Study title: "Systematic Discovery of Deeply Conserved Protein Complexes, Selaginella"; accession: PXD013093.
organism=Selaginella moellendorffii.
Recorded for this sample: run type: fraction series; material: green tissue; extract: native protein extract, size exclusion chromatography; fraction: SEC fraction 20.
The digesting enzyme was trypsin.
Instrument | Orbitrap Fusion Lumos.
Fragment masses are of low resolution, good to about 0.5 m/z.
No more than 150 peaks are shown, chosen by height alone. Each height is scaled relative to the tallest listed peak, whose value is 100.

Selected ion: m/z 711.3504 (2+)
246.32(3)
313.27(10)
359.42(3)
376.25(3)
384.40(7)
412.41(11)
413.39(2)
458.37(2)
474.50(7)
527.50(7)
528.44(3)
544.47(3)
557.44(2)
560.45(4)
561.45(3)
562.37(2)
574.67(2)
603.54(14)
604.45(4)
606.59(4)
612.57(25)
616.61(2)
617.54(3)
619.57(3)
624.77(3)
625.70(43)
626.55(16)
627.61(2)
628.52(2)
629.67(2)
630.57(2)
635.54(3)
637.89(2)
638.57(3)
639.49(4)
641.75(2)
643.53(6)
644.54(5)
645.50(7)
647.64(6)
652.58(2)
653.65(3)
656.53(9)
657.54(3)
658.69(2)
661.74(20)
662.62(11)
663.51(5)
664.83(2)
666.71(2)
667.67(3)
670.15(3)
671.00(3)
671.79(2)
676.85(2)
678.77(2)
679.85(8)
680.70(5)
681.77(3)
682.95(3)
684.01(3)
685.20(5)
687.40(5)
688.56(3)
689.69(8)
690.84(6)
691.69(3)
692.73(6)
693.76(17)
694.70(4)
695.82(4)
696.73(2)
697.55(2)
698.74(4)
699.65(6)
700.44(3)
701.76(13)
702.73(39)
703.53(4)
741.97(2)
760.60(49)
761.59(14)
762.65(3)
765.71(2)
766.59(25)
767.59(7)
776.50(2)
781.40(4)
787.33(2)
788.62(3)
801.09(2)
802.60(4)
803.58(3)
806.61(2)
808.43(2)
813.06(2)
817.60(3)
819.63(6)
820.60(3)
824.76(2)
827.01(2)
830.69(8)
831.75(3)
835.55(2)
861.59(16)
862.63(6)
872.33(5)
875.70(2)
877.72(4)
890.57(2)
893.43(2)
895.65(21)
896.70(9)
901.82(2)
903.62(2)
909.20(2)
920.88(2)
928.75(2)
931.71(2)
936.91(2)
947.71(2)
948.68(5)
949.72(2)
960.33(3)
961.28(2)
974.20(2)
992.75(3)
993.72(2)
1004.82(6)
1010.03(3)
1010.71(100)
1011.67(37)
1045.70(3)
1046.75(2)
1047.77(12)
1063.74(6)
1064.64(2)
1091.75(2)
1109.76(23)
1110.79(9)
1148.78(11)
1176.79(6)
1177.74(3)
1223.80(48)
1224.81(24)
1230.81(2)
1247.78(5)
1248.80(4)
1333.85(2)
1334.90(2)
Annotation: 246.32 (y2), 313.27 (b3), 359.42 (y3), 412.41 (b4), 413.39 (b4 isotope), 474.50 (y4), 527.50 (b5), 528.44 (b5 isotope), 603.54 (y5), 604.45 (y5 isotope), 612.57 (y10^2), 638.57 (b6-H2O), 639.49 (b6-NH3), 656.53 (b6), 657.54 (b6 isotope), 702.73 (parent-H2O^2), 766.59 (y6), 767.59 (y6 isotope), 802.60 (b7-NH3), 803.58 (b7-NH3 isotope), 819.63 (b7), 820.60 (b7 isotope), 895.65 (y7), 896.70 (y7 isotope), 948.68 (b8), 949.72 (b8 isotope), 1010.71 (y8), 1011.67 (y8 isotope), 1045.70 (b9-H2O), 1046.75 (b9-H2O isotope), 1063.74 (b9), 1064.64 (b9 isotope), 1091.75 (y9-H2O), 1109.76 (y9), 1110.79 (y9 isotope), 1148.78 (a10), 1176.79 (b10), 1177.74 (b10 isotope), 1223.80 (y10), 1224.81 (y10 isotope), 1247.78 (b11), 1248.80 (b11 isotope)
Likeliest peptide: VVNVDEYEDLAR
Conf.: near certain, 99%
Alternatives: none
Modified residues: none | Molecular formula: C61H96N16O23 | Theoretical neutral mass: 1420.6834 Da | Share of listed intensity explained: 50% | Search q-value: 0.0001 | Measured neutral mass: 1420.686 Da | Stretches of unproven order: none